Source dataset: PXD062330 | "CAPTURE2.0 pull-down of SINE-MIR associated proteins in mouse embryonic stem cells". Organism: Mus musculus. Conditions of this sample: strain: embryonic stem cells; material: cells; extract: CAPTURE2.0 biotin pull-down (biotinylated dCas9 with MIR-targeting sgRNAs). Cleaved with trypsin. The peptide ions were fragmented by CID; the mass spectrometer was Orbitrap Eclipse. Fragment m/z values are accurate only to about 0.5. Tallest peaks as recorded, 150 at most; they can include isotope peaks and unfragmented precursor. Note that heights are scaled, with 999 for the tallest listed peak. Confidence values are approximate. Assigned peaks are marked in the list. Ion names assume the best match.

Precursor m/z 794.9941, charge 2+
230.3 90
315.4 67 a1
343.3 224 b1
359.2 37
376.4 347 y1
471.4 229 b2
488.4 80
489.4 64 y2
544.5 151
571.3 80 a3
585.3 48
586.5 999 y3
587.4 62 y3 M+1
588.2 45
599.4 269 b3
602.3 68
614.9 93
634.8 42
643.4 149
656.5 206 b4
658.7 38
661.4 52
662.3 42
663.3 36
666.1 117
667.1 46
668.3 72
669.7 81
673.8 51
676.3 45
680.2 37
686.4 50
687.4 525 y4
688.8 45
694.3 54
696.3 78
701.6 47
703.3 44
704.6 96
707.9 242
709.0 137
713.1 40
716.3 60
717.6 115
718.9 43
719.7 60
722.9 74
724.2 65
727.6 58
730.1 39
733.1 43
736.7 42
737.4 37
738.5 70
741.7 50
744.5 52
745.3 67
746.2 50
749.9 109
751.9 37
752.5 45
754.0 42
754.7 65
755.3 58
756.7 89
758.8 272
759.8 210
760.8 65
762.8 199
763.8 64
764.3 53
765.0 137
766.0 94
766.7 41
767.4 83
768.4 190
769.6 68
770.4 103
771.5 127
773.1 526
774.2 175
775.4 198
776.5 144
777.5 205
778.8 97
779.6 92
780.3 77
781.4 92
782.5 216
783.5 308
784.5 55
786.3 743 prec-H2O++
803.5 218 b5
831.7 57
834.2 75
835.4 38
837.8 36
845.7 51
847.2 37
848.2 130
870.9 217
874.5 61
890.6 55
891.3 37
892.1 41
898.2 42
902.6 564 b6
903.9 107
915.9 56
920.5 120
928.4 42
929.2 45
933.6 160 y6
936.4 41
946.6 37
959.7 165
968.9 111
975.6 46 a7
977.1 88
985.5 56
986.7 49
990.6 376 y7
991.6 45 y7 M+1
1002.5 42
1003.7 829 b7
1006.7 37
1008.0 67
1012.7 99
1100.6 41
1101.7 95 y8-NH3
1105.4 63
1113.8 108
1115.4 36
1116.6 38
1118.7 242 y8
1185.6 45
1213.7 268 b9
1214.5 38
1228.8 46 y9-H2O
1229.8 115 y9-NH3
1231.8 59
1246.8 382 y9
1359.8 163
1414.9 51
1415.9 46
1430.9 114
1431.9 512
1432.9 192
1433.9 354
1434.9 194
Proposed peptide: (+229.16)-LQQGFVTPLK(+229.16), probability 99%
Modified residues: a TMT 6/10/11-plex tag on the N-terminus and a TMT 6/10/11-plex tag on K10; Elemental formula: C69[13C]8H127N15[15N]2O18; Calculated mass: 1587.9754 Da; Cleavages seen: 9 of 9; Species: Mus musculus; Order not fixed by the main ion series: none